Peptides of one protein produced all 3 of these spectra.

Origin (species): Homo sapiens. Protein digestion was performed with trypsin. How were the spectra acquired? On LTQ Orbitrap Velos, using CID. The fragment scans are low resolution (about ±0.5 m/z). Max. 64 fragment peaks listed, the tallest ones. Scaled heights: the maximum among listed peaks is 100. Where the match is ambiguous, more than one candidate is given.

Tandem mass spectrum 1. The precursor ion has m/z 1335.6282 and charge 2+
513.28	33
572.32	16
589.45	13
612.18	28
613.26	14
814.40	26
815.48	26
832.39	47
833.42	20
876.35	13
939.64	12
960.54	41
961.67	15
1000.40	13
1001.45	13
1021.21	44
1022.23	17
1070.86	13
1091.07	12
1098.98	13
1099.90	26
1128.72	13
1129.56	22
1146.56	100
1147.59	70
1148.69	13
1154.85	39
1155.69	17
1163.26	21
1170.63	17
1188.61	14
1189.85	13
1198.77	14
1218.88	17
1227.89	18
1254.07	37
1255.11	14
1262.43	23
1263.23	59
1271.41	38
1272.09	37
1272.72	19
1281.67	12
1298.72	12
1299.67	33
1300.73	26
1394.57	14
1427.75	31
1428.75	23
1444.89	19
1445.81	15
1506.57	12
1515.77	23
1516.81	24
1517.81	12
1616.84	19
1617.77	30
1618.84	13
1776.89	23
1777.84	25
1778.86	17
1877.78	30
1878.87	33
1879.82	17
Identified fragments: {"y9": 1146.56, "y9 isotope": 1147.59, "y7": 832.39, "y17^2+": 1021.21, "y8": 960.54, "y22^2+": 1271.41, "b5-H2O": 513.28, "y16 isotope": 1878.87, "y11-NH3": 1299.67, "y12-NH3": 1427.75, "y16": 1877.78, "b6-H2O": 612.18, "y11-NH3 isotope": 1300.73, "y7-H2O": 814.40, "y15 isotope": 1777.84, "y13 isotope": 1516.81, "y13": 1515.77, "y15": 1776.89, "y12-NH3 isotope": 1428.75, "y9-NH3": 1129.56, "y20^2+": 1163.26, "y7 isotope": 833.42, "y14": 1616.84, "y5-NH3": 572.32, "y8 isotope": 961.67, "b13-NH3": 1394.57, "b8-H2O": 876.35, "y19^2+": 1098.98, "y5": 589.45, "b14-H2O": 1506.57, "y16^2+": 939.64}
Proposed peptide: ESEQGVYTC(cam)TAQGIWKNEQKGEK - 99%

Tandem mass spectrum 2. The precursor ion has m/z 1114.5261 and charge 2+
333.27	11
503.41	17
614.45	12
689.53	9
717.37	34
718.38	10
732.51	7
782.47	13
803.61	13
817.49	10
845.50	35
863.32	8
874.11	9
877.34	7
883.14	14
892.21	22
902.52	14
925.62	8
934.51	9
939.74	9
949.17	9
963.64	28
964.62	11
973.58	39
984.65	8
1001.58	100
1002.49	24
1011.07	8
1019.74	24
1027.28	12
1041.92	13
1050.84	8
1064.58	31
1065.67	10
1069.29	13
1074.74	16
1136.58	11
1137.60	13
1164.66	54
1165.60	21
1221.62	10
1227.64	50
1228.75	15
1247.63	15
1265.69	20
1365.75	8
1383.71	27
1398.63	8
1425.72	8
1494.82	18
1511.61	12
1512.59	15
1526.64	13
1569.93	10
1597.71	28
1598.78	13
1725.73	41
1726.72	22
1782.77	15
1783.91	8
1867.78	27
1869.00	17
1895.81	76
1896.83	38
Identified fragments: {"b10": 1001.58, "b18": 1895.81, "b11": 1164.66, "y10": 1227.64, "b16": 1725.73, "b18 isotope": 1896.83, "b8": 845.50, "b7": 717.37, "y9": 1064.58, "y8": 963.64, "b15": 1597.71, "y12": 1383.71, "b10 isotope": 1002.49, "b17^2+": 892.21, "b16 isotope": 1726.72, "b11 isotope": 1165.60, "b12": 1265.69, "y13-NH3": 1494.82, "y4": 503.41, "b17": 1782.77, "y10 isotope": 1228.75, "b12-H2O": 1247.63, "b9": 902.52, "b14": 1526.64, "b15 isotope": 1598.78, "y7": 803.61, "y10^2+ or y5-NH3": 614.45, "y13": 1511.61, "a11": 1136.58, "y2": 333.27, "y8 isotope": 964.62, "b7 isotope": 718.38, "a8": 817.49, "y9 isotope": 1065.67, "a7": 689.53, "y18^2+": 1050.84, "b13": 1425.72, "y12-H2O": 1365.75, "b17 isotope": 1783.91, "b16^2+": 863.32}
Proposed peptide: AGSRESEQGVYTC(cam)TAQGIWK - 99%

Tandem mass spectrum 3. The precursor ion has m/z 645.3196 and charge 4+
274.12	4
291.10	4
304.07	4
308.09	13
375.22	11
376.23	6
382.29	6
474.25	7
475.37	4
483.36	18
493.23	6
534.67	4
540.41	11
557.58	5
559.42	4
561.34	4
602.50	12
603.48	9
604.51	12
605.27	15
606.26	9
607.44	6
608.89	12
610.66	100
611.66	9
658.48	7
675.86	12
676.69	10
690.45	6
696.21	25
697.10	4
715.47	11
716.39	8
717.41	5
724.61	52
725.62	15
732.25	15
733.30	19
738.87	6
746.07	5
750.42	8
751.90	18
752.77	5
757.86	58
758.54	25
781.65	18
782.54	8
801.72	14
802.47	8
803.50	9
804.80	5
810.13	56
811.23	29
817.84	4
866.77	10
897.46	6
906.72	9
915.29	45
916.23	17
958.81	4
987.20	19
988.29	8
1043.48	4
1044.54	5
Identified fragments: {"y17^3+": 610.66, "y22^3+": 757.86, "y15^2+": 810.13, "y13^2+": 724.61, "y17^2+": 915.29, "y20^3+": 696.21, "y19^2+": 987.20, "y13^3+": 483.36, "y14^2+": 781.65, "b7-H2O": 732.25, "b2": 308.09, "y12^2+": 675.86, "y15^3+": 540.41, "y13-H2O^2+": 715.47, "y16^2+": 866.77, "b7": 750.42, "b4": 493.23, "y18^2+": 958.81, "y20^2+": 1043.48}
Proposed peptide: FC(cam)GQLGSPLGNPPGKKEFMSQGNK - 99%

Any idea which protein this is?
Complement C1r subcomponent (C1R, P00736).

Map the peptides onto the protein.
FCGQLGSPLGNPPGKKEFMSQGNK (88-111), AGSRESEQGVYTCTAQGIWK (417-436), ESEQGVYTCTAQGIWKNEQKGEK (421-443).

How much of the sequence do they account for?
51/705 residues (7%).